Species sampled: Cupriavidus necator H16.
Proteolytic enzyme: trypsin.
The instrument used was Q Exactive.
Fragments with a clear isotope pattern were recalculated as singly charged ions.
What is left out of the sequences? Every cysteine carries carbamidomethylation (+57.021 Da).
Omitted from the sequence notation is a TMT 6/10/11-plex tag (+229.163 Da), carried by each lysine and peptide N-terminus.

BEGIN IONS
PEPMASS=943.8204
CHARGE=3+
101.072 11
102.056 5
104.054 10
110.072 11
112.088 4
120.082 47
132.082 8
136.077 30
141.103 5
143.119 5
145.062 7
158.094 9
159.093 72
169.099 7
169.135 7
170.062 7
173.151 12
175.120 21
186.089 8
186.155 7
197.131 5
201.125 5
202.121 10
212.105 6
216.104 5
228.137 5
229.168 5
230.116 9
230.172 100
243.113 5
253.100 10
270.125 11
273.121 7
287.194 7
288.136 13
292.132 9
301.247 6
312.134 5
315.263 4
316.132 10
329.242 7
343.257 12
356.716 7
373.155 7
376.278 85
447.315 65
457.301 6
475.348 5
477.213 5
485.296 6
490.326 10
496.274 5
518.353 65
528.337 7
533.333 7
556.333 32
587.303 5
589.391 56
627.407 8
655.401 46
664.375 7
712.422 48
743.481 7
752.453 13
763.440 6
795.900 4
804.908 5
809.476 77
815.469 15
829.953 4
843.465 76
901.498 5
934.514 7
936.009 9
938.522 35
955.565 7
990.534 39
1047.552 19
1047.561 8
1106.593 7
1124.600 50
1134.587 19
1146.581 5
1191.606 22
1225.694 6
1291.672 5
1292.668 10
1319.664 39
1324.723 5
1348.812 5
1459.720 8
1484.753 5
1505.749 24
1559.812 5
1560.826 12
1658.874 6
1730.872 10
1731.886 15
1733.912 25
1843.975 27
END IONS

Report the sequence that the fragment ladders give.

Charge 3+ and m/z 943.8204 put the neutral mass of the precursor at 2828.439 Da.

y ladder, read from the C-terminal end, beginning with water plus a proton (19.018):
y1 376.278: +357.260 = K(+229.16)
y2 447.315: +71.037 = A
y3 518.353: +71.038 = A
y4 589.391: +71.038 = A
y5 752.453: +163.062 = Y
y6 809.476: +57.023 = G
y7 938.522: +129.046 = E
y8 1124.600: +186.078 = W
y10 1324.723: +200.123 = a gap consistent with L/I + S, or T + V
Last y ion to MH+: 1504.72 = a stretch of undetermined residues

b series, reading in from the N-terminus, initial value a proton (1.007):
b1 287.194: +286.187 = G with the terminal +229.16
b3 485.296: +198.102 = a gap consistent with P + T
b4 556.333: +71.037 = A
b5 655.401: +99.068 = V
b6 712.422: +57.021 = G
b7 843.465: +131.043 = M
b8 990.534: +147.069 = F
b9 1047.552: +57.018 = G
b10 1134.587: +87.035 = S
b11 1191.606: +57.019 = G
b12 1319.664: +128.058 = Q
b13 1505.749: +186.085 = W

Sequence with mass gaps: G[198.102]AVGMFGSGQW[200.123]WEGYAAAK.

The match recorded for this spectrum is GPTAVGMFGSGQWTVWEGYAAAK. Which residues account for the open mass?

198.102 = PT (calculated 198.100)
200.123 = TV (calculated 200.116)
Total: 2828.436 Da calculated, 2828.439 Da from the precursor.

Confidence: 99%
Fragment matches:
m/z 376.278: y1
m/z 447.315: y2
m/z 518.353: y3
m/z 589.391: y4
m/z 752.453: y5
m/z 809.476: y6
m/z 938.522: y7
m/z 1124.600: y8
m/z 1324.723: y10
m/z 287.194: b1
m/z 485.296: b3
m/z 556.333: b4
m/z 655.401: b5
m/z 712.422: b6
m/z 843.465: b7
m/z 990.534: b8
m/z 1047.552: b9
m/z 1134.587: b10
m/z 1191.606: b11
m/z 1319.664: b12
m/z 1505.749: b13
m/z 1106.593: y8-H2O
m/z 457.301: a3
m/z 528.337: a4
m/z 627.407: a5
m/z 815.469: a7
m/z 1291.672: a12
m/z 145.062: int GS
m/z 158.094: int GQ-CO
m/z 186.089: int GQ
m/z 201.125: int TV
m/z 228.137: int AVG
m/z 270.125: int WT-H2O
m/z 273.121: int SGQ
m/z 288.136: int WT
m/z 292.132: int FGS
m/z 316.132: int WE
m/z 373.155: int WEG
m/z 101.072: imm(Q)
m/z 102.056: imm(E)
m/z 104.054: imm(M)
m/z 120.082: imm(F)
m/z 136.077: imm(Y)
m/z 159.093: imm(W)
m/z 230.172: cleaved tag